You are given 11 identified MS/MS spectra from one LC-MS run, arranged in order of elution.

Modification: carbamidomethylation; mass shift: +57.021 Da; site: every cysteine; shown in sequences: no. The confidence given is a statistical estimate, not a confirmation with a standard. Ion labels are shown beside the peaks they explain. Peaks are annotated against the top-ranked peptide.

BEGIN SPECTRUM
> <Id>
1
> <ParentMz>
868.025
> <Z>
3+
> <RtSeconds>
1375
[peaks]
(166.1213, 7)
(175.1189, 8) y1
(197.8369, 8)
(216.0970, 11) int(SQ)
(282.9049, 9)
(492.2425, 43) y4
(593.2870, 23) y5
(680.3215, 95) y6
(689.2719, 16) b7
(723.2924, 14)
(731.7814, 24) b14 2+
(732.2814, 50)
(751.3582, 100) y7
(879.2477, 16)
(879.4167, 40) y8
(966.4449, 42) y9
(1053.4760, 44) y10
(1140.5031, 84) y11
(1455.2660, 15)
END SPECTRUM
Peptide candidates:
- GSDKGDESQDEENASSSQASTSTER [highly likely, 90%]
Modifications: none; Elemental formula: C97H156N32O52; Calculated monoisotopic mass: 2601.0546 Da; Cleavages seen: 10 of 24; Residues the ladder does not order: G1-E7, S8-A14, S22-E24

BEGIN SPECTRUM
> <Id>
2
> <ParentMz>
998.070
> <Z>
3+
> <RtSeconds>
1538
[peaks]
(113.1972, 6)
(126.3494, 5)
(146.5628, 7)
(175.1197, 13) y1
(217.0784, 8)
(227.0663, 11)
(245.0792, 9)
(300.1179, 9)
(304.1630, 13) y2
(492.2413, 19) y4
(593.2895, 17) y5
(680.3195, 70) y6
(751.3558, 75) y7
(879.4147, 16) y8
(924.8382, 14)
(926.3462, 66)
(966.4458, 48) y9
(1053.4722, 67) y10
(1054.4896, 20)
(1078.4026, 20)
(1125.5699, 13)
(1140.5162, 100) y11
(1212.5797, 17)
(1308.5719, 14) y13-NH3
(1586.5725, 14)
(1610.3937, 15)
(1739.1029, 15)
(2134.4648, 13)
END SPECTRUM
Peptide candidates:
- (ac)-SCTGSDKGDESQDEENASSSQASTSTER [highly likely, 85%]
Modifications: acetylation on the N-terminus; Elemental formula: C111H178N36O59S; Calculated monoisotopic mass: 2991.1756 Da; Cleavages seen: 10 of 27; Residues the ladder does not order: S1-A17, S25-T26

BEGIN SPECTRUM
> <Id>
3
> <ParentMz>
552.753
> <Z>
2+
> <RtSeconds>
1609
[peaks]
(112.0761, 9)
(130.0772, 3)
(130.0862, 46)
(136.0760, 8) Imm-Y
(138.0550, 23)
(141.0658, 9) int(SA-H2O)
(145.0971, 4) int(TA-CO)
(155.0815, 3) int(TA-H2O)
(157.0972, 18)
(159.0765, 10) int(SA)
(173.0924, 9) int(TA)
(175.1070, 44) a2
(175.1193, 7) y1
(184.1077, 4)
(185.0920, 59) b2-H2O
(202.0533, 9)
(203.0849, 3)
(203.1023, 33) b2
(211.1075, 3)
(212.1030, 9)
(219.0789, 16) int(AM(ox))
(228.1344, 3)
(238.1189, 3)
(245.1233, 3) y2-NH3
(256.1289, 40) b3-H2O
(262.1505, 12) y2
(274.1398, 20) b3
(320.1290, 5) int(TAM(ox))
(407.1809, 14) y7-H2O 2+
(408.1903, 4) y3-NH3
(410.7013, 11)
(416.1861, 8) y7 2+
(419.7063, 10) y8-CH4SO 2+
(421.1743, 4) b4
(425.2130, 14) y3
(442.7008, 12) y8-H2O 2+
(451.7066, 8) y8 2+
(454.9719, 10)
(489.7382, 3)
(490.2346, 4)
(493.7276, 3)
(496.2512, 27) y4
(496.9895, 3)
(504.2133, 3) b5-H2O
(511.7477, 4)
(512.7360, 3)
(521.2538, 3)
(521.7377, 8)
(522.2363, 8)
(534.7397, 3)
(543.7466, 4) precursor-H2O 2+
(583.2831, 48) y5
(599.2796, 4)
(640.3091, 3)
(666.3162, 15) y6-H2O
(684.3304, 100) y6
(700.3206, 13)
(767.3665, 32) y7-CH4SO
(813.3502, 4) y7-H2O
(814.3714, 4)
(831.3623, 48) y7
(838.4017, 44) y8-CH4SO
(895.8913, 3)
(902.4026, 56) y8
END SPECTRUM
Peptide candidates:
- TTAM(ox)TSAYSR [almost certain, 99%]
Modifications: oxidation on M4; Elemental formula: C44H73N13O18S; Calculated monoisotopic mass: 1103.4917 Da; Cleavages seen: 8 of 9; Residues the ladder does not order: none

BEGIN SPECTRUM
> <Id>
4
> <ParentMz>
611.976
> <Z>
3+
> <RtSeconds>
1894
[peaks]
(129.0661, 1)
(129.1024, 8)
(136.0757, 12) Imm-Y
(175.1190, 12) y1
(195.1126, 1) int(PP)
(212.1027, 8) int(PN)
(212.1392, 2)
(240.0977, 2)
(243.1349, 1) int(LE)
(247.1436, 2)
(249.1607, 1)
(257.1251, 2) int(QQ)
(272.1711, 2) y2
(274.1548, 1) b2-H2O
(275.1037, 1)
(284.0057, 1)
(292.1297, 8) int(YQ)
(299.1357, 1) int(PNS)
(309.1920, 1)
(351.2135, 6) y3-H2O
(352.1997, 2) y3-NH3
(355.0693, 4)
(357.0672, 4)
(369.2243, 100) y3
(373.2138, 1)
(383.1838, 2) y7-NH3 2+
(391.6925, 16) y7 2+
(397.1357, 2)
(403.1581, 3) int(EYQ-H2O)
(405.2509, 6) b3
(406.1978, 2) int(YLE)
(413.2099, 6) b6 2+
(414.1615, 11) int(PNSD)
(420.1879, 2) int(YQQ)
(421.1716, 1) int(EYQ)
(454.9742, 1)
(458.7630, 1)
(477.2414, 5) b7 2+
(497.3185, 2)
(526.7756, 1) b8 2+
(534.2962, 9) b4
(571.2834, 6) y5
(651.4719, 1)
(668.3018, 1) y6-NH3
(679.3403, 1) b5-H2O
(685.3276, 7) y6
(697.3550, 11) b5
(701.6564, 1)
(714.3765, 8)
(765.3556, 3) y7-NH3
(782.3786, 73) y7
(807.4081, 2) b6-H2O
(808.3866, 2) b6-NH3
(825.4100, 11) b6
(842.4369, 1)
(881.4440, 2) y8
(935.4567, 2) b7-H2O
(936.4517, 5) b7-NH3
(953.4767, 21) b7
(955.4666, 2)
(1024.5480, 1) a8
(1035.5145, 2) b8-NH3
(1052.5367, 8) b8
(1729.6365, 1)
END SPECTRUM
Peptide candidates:
- KYLEYQQVPNSDPPR [almost certain, 99%]
Modifications: none; Elemental formula: C82H124N22O26; Calculated monoisotopic mass: 1832.9057 Da; Cleavages seen: 11 of 14; Residues the ladder does not order: K1-L3, S11-D12

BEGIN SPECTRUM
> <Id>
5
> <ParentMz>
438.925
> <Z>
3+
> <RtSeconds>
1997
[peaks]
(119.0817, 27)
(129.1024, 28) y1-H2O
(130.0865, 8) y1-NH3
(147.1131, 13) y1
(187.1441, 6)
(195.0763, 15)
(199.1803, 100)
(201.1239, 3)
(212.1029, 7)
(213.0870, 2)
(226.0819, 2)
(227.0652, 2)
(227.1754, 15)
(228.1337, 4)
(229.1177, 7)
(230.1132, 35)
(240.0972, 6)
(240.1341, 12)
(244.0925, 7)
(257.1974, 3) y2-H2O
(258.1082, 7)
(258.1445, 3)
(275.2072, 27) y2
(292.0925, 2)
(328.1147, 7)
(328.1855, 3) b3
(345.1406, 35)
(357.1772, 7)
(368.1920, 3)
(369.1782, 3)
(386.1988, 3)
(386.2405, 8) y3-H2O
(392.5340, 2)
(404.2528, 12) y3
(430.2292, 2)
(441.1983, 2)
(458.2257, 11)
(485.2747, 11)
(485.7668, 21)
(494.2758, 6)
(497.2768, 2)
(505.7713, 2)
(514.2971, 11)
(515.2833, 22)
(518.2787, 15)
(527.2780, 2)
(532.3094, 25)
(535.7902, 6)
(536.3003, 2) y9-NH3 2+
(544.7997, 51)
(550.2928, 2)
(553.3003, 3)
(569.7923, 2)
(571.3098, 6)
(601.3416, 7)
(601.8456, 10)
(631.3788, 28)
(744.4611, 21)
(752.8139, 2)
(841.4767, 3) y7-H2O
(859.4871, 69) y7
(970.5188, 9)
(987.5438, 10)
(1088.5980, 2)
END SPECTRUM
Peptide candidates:
- (ac)-ALTKTEPKEKK [almost certain, 99%]
Modifications: acetylation on the N-terminus; Elemental formula: C58H103N15O19; Calculated monoisotopic mass: 1313.7555 Da; Cleavages seen: 5 of 10; Residues the ladder does not order: A1-T3, T5-K8

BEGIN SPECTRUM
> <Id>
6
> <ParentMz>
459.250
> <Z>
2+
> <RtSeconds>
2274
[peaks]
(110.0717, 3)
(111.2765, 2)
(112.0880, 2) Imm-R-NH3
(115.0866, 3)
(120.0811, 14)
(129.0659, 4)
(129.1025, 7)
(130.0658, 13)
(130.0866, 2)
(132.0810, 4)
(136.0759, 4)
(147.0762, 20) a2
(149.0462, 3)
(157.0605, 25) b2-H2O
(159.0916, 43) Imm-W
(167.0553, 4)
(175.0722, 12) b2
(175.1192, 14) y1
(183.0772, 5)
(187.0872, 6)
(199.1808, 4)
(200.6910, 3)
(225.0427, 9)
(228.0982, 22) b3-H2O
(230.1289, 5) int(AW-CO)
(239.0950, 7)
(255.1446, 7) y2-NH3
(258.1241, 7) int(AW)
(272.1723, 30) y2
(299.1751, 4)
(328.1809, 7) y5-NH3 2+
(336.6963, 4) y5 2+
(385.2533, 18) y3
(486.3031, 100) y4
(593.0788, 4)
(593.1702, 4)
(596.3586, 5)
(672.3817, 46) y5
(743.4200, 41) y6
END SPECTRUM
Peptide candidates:
- SSAWTLPR [highly likely, 90%]
Modifications: none; Elemental formula: C41H64N12O12; Calculated monoisotopic mass: 916.4767 Da; Cleavages seen: 6 of 7; Residues the ladder does not order: none

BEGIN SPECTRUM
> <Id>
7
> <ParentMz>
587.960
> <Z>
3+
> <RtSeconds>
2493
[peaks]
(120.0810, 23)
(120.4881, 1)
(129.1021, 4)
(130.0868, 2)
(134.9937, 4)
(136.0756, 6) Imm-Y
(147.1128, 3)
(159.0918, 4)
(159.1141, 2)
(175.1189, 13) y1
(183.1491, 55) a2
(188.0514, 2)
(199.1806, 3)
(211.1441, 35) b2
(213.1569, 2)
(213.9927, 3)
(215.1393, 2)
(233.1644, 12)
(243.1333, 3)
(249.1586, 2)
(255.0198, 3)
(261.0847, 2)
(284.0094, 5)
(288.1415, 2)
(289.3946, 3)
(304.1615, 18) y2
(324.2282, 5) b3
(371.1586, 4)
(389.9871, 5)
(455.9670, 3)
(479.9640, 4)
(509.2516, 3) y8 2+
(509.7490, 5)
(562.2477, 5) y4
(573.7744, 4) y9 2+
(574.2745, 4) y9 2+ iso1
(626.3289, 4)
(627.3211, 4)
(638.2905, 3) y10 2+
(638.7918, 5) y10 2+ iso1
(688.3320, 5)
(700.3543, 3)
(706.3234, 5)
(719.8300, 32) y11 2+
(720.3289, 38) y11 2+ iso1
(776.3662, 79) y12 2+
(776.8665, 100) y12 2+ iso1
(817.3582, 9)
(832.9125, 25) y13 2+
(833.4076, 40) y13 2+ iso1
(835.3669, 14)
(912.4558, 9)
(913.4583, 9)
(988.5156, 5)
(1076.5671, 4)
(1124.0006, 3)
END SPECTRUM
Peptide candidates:
- PLLYEEALRDEEER [almost certain, 99%]
Modifications: none; Elemental formula: C76H120N20O28; Calculated monoisotopic mass: 1760.8581 Da; Cleavages seen: 9 of 13; Residues the ladder does not order: A7-D10

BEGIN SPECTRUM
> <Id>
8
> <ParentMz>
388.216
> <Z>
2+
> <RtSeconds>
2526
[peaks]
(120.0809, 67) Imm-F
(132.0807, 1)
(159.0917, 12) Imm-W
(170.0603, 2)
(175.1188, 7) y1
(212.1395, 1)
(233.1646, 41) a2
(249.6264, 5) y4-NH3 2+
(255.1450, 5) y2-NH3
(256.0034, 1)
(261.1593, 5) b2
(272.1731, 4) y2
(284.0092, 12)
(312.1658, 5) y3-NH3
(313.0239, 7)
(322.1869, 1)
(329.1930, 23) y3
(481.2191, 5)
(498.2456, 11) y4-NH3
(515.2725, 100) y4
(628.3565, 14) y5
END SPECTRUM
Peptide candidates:
- FLWGPR [almost certain, 99%]
Modifications: none; Elemental formula: C39H54N10O7; Calculated monoisotopic mass: 774.4177 Da; Cleavages seen: 5 of 5; Residues the ladder does not order: none

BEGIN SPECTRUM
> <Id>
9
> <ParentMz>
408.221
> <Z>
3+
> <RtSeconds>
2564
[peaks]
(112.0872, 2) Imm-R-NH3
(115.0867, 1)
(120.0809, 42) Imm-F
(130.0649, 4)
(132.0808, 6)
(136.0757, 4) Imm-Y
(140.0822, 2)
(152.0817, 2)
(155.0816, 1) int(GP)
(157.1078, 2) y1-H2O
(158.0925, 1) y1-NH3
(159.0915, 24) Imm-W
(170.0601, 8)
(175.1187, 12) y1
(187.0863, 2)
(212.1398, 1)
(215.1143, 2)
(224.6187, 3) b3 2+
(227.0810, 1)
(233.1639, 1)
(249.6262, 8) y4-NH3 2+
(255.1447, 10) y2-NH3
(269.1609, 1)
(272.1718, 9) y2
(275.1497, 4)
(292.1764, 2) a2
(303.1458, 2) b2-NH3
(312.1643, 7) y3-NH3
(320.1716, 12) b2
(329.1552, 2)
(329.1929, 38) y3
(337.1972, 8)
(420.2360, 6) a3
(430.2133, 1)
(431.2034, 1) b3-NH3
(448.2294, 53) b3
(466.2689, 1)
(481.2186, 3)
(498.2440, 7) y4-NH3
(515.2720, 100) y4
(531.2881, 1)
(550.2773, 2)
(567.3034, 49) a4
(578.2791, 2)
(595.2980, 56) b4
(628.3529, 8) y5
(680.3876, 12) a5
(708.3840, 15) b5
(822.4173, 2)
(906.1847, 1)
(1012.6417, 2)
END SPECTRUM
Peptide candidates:
- RYQFLWGPR [almost certain, 99%]
Modifications: none; Elemental formula: C59H83N17O12; Calculated monoisotopic mass: 1221.6407 Da; Cleavages seen: 7 of 8; Residues the ladder does not order: R1-Y2

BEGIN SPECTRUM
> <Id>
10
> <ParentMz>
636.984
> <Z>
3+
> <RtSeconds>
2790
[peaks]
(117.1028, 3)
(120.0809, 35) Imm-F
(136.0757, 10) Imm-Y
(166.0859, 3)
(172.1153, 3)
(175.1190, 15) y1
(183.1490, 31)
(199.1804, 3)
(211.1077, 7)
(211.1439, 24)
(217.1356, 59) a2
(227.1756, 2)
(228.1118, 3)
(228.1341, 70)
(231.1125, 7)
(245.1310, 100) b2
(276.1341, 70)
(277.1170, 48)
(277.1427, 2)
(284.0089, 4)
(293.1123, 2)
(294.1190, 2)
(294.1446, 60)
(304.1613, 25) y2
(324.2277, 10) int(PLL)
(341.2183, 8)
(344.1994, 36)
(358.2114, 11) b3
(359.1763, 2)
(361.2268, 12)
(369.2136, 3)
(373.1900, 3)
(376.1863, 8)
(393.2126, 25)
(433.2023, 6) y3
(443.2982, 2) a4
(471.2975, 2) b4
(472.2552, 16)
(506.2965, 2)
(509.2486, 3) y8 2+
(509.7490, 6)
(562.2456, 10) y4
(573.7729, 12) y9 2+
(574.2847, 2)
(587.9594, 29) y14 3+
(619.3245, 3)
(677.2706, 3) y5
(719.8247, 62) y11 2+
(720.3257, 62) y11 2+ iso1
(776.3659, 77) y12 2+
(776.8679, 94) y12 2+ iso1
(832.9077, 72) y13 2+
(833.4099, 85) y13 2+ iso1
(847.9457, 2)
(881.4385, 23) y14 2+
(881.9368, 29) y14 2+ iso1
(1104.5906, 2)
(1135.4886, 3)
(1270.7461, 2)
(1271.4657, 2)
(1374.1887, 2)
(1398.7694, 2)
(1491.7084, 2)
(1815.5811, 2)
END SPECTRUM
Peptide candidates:
- FPLLYEEALRDEEER [almost certain, 99%]
Modifications: none; Elemental formula: C85H129N21O29; Calculated monoisotopic mass: 1907.9265 Da; Cleavages seen: 11 of 14; Residues the ladder does not order: Y5-E6, A8-R10

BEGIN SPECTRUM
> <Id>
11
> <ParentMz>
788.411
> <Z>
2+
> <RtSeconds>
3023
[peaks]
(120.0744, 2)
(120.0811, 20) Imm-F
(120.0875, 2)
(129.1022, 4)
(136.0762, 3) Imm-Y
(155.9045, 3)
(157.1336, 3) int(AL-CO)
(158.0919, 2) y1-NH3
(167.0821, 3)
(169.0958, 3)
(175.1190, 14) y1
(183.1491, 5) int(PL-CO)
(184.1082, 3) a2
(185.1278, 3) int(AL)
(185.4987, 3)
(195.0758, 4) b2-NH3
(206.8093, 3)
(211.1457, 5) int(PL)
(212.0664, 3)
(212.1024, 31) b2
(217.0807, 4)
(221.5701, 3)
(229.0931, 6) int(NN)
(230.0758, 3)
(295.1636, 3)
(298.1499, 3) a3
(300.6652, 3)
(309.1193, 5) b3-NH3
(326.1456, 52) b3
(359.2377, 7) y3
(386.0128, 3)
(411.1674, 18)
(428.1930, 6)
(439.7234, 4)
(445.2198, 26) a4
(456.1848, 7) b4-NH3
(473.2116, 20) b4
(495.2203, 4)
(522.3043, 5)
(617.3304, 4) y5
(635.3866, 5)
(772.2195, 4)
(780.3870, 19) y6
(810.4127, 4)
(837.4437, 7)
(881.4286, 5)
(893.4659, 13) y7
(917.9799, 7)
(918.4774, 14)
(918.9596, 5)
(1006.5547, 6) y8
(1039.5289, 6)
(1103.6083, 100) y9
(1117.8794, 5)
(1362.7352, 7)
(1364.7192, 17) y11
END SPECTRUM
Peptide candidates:
- PNNFPLLYEEALR [almost certain, 99%]
Modifications: none; Elemental formula: C73H110N18O21; Calculated monoisotopic mass: 1574.8093 Da; Cleavages seen: 9 of 12; Residues the ladder does not order: P1-N2, A11-L12

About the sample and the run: organism=Homo sapiens. Spectra were acquired by HCD fragmentation.